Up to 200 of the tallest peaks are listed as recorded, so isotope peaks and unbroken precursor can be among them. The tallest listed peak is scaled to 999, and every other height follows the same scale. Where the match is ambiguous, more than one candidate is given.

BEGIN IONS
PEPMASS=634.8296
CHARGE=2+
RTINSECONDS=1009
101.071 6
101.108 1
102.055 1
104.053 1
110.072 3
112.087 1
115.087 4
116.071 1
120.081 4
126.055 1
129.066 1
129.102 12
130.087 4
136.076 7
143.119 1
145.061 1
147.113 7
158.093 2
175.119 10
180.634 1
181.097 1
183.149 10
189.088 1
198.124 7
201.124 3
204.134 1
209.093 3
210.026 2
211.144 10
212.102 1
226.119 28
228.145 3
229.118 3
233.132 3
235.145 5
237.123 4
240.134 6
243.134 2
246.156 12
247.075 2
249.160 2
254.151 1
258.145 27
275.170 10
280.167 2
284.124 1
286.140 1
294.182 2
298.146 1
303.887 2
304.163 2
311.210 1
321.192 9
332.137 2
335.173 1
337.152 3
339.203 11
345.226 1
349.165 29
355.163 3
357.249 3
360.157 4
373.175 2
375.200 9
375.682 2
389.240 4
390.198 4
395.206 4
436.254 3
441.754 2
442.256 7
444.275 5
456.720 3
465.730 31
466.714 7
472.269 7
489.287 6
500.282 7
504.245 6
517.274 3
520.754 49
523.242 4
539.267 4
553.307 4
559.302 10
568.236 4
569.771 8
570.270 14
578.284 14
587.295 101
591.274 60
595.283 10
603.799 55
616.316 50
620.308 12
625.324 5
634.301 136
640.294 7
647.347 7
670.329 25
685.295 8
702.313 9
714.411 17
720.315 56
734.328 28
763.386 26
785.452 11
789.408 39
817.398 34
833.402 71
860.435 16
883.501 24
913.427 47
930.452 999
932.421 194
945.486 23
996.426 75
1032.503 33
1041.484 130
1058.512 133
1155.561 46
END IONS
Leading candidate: LPQPLESEEAR
Est. probability: 0.99
Chemical formula: C54H89N15O20
Theoretical neutral mass: 1267.6408 Da
Backbone bonds with an ion: 10 of 10
From protein: Lysine--tRNA ligase (PPAR00522_LOCUS17326, A0A7S0YMZ5)
Position in protein: 467-477
Neutral mass: 1267.645 Da
Stretches of unproven order: none
Peak identities: 930.45 = y8+, 1058.51 = y9+, 1041.48 = y9-NH3+, 833.40 = y7+, 591.27 = y5+, 720.32 = y6+, 520.75 = y9-H2O++, 913.43 = y8-NH3+, 1155.56 = y10+, 465.73 = y8++, 226.12 = internal-PQ, 578.28 = y10++, 246.16 = y2+, 339.20 = b3+, 211.14 = b2+, 175.12 = y1+, 183.15 = a2+, 702.31 = y6-H2O+, 321.19 = b3-H2O+, 375.20 = y3+, 569.77 = y10-NH3++, 198.12 = internal-PQ-CO, 504.25 = y4+, 101.07 = immonium Q, 228.15 = y2-H2O+, 456.72 = y8-H2O++, 436.25 = b4+, 243.13 = internal-LE, 158.09 = y1-NH3+, 311.21 = a3+, 102.06 = immonium E, 112.09 = immonium R-NH3

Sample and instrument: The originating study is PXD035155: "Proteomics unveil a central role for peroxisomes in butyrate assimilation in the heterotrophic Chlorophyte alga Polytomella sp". The biological source of the sample is Polytomella sp. SAG 198.80. Conditions of this sample: strain: SAG 198.80; material: cells; medium: HBP medium with butyrate (1 gC/L); time: exponential growth phase. The proteins underwent trypsin digestion. Analysis was carried out on Q Exactive HF.